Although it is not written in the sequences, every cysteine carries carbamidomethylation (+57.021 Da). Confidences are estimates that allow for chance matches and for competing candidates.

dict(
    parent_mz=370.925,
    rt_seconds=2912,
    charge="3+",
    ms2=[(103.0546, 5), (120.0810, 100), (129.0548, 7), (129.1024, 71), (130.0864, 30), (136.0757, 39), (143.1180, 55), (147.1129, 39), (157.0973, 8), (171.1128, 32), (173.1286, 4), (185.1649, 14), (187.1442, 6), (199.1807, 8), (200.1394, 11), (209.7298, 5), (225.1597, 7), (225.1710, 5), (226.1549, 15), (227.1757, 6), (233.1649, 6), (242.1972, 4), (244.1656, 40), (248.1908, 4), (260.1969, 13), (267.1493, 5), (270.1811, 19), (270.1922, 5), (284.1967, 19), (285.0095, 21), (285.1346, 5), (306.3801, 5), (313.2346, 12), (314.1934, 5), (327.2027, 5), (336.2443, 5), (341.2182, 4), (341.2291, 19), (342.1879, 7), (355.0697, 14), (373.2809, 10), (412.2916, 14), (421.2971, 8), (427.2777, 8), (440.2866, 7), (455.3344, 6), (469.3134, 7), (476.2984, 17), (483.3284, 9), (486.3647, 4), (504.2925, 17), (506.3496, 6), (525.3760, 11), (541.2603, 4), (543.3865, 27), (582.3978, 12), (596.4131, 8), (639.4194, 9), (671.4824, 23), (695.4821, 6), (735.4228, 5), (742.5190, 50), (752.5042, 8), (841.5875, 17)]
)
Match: VGLVAKGLLLK (confidence 99%)
Backbone bonds with an ion: 10 of 10 | Protein: Interleukin enhancer-binding factor 3 (ILF3, Q12906) | Position in protein: 95-105 | Protein's organism: Homo sapiens
Fragment matches: {"147.1129": "y1", "260.1969": "y2", "373.2809": "y3", "187.1442": "y3 2+", "486.3647": "y4", "543.3865": "y5", "671.4824": "y6", "336.2443": "y6 2+", "742.5190": "y7", "841.5875": "y8", "421.2971": "y8 2+", "506.3496": "y10 2+", "157.0973": "b2", "270.1811": "b3", "440.2866": "b5", "130.0864": "y1-NH3", "129.1024": "a2", "412.2916": "a5", "284.1967": "int. LVA", "341.2182": "int. GLVA"}

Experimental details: Taxon: Homo sapiens. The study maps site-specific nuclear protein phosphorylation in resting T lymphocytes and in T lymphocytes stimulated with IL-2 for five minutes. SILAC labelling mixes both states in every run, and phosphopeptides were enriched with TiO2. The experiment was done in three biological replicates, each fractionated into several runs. Sample details: material: T lymphocyte nuclei; silac mix: resting vs IL-2 stimulated 5 min. The digestion used trypsin. Precursors were fragmented using HCD.